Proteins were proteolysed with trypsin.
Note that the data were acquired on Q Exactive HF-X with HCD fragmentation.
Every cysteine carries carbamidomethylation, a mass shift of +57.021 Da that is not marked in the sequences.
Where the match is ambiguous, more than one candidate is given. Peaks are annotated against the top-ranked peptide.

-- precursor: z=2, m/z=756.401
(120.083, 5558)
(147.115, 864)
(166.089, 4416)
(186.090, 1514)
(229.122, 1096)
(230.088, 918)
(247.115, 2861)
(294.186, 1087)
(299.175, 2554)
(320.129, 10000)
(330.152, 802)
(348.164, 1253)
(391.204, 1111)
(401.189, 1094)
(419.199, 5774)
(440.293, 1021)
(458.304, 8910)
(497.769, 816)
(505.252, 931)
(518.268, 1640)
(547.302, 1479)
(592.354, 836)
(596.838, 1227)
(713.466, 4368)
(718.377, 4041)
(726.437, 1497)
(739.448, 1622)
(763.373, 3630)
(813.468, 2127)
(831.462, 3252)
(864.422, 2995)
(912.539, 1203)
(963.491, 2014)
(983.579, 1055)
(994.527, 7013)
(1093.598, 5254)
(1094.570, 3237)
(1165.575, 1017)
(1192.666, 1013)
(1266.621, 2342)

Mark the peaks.
mz,ion
320.129,b3
994.527,y8
419.199,b4
120.083,imm F
1093.598,y9
718.377,y6
831.462,y7
518.268,b5
547.302,y9²⁺
596.838,y10²⁺
391.204,a4
401.189,b4-H2O
1192.666,y10
505.252,y4
147.115,y1
497.769,y8²⁺

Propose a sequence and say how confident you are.
#1 DGFVVYIGRPTCK: confident
Probably co-isolated: VM(+15.99)TAMVTPFDAEGK/2 at m/z 756.87, with b2 247.115, b3 348.164, y7 763.373, y8 864.422, y9 963.491, y11 1165.575, y12 1266.621